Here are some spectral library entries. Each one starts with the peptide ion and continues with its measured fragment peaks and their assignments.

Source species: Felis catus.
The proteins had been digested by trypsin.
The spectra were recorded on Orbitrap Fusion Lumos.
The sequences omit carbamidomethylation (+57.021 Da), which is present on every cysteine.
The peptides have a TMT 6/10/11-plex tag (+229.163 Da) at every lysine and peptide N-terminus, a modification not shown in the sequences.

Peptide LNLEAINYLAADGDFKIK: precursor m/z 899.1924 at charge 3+
m/z 102.055 | y 12 | label E immonium
m/z 110.071 | y 17
m/z 120.081 | y 12 | label F immonium
m/z 136.075 | y 61 | label Y immonium
m/z 159.091 | y 12
m/z 176.159 | y 13
m/z 201.123 | y 16
m/z 229.118 | y 18
m/z 230.170 | y 100 | label cleaved tag
m/z 248.181 | y 17
m/z 299.172 | y 16 | label internal AIN
m/z 343.255 | y 27 | label b1
m/z 376.276 | y 71 | label y1
m/z 389.202 | y 20
m/z 457.299 | y 28 | label b2
m/z 467.722 | y 16
m/z 468.222 | y 18
m/z 489.362 | y 21 | label y2
m/z 497.347 | y 72 | label y4^2
m/z 542.386 | y 14 | label a3
m/z 551.755 | y 12
m/z 570.296 | y 12
m/z 570.381 | y 14 | label b3
m/z 583.371 | y 86 | label y6^2
m/z 676.404 | y 14 | label y8^2
m/z 695.367 | y 11
m/z 699.424 | y 60 | label b4
m/z 770.462 | y 82 | label b5
m/z 778.941 | y 12
m/z 805.398 | y 13
m/z 806.391 | y 14
m/z 846.619 | y 13 | label y3
m/z 867.483 | y 13
m/z 880.539 | y 17
m/z 883.545 | y 55 | label b6
m/z 893.517 | y 16 | label precursor-NH3^3
m/z 907.019 | y 19 | label y12^2
m/z 934.437 | y 58
m/z 935.440 | y 61
m/z 937.081 | y 13
m/z 963.562 | y 17 | label y13^2
m/z 993.684 | y 16 | label y4
m/z 997.588 | y 52 | label b7
m/z 1033.504 | y 28
m/z 1034.508 | y 29
m/z 1056.635 | y 15
m/z 1063.594 | y 13 | label y15^2
m/z 1067.246 | y 13
m/z 1069.686 | y 19
m/z 1160.653 | y 28 | label b8
m/z 1162.556 | y 26
m/z 1163.549 | y 53
m/z 1165.736 | y 17 | label y6
m/z 1177.168 | y 14 | label y17^2
m/z 1260.708 | y 16
m/z 1262.614 | y 28
m/z 1269.224 | y 21
m/z 1269.722 | y 68
m/z 1280.759 | y 15 | label y7
m/z 1344.649 | y 14
m/z 1351.806 | y 15 | label y8
m/z 1422.836 | y 31 | label y9
m/z 1493.656 | y 14
m/z 1744.608 | y 15
Match probability: 99%

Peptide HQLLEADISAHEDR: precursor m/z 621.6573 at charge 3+
m/z 101.071 | y 10 | label Q immonium
m/z 110.071 | y 18 | label H immonium
m/z 120.080 | y 4
m/z 136.075 | y 13
m/z 173.149 | y 4
m/z 175.118 | y 30 | label y1
m/z 178.241 | y 5
m/z 192.631 | y 9
m/z 201.123 | y 5 | label internal IS
m/z 209.103 | y 5 | label internal AH
m/z 215.138 | y 5 | label internal LE-CO
m/z 230.169 | y 23 | label cleaved tag
m/z 234.149 | y 10
m/z 243.133 | y 14 | label internal LE
m/z 248.147 | y 71 | label b2^2
m/z 249.158 | y 6
m/z 278.627 | y 24 | label y4^2
m/z 282.179 | y 8
m/z 290.145 | y 18 | label y2
m/z 290.691 | y 51
m/z 296.135 | y 5 | label internal SAH
m/z 298.102 | y 7
m/z 304.689 | y 71 | label b3^2
m/z 314.145 | y 9 | label y5^2
m/z 314.169 | y 4 | label internal LEA
m/z 339.233 | y 6 | label a1
m/z 347.233 | y 13
m/z 357.661 | y 17 | label y6^2
m/z 361.230 | y 25 | label b4^2
m/z 367.228 | y 47 | label b1
m/z 376.274 | y 8
m/z 382.134 | y 5 | label internal HED
m/z 414.203 | y 8 | label y7^2
m/z 419.187 | y 14 | label y3
m/z 425.752 | y 37 | label b5^2
m/z 461.271 | y 11 | label b6^2
m/z 467.292 | y 5 | label a2
m/z 495.286 | y 94 | label b2
m/z 518.784 | y 44 | label b7^2
m/z 556.245 | y 34 | label y4
m/z 580.375 | y 9 | label a3
m/z 589.818 | y 8
m/z 590.340 | y 9
m/z 608.370 | y 90 | label b3
m/z 609.837 | y 4 | label b9-H2O^2
m/z 627.283 | y 37 | label y5
m/z 643.395 | y 9
m/z 644.398 | y 13
m/z 697.289 | y 5 | label y6-NH3
m/z 714.314 | y 100 | label y6
m/z 719.423 | y 5
m/z 721.454 | y 31 | label b4
m/z 827.397 | y 42 | label y7
m/z 850.495 | y 21 | label b5
m/z 921.531 | y 5 | label b6
m/z 929.555 | y 4
m/z 942.423 | y 38 | label y8
m/z 966.452 | y 5
m/z 1013.459 | y 37 | label y9
m/z 1036.557 | y 45 | label b7
m/z 1085.638 | y 5
m/z 1124.491 | y 9 | label y10-H2O
m/z 1142.500 | y 31 | label y10
m/z 1255.582 | y 7 | label y11
Match probability: 99%